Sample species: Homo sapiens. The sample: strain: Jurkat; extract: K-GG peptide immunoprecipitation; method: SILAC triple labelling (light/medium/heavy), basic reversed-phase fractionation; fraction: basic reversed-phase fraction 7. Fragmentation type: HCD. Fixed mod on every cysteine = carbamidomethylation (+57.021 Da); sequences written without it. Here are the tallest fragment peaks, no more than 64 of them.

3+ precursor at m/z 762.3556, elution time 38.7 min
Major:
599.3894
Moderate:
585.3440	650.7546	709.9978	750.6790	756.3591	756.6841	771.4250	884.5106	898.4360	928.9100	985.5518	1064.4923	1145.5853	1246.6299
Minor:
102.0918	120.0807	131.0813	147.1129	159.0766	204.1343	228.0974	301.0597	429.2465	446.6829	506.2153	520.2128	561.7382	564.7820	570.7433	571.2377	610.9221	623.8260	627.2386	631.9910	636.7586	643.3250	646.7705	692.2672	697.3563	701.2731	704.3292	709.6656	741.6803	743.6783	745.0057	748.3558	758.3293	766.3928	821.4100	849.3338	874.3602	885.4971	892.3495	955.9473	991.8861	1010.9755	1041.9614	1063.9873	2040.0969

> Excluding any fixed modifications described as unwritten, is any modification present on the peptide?
No modification to report.

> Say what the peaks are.
- 147.1129: y1 +K
- 204.1343: y2 +G
- 429.2465: y4 +PQ
- 585.3440: y5 +R
- 771.4250: y6 +W
- 884.5106: y7 +I
- 985.5518: y8 +T
- 1145.5853: y9 +C
- 1246.6299: y10 +T
- 623.8260: y10++
- 697.3563: y11++ +F
- 898.4360: y14++ +HQH
- 955.9473: y15++ +D
- 1063.9873: y17++ +SE
- 709.6656: y17+++
- 159.0766: b2 +GT
- 627.2386: b6
- 892.3495: b8 +QH
- 446.6829: b8++
- 520.2128: b9++ +F
- 570.7433: b10++ +T
- 650.7546: b11++ +C
- 701.2731: b12++ +T
- 928.9100: b15++ +IWR
- 564.7820: y9-NH3++
- 821.4100: y13-NH3++
- 228.0974: b3-H2O
- 874.3602: b8-H2O
- 561.7382: b10-H2O++
- 692.2672: b12-H2O++
- 131.0813: a2
- 756.3591: prec-H2O+++
- 756.6841: prec-NH3+++
- 120.0807: Imm-F

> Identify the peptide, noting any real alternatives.
GTSEDHQHFTCTIWRPQGK
Estimated confidence: confident, 99%
Other candidates: n/a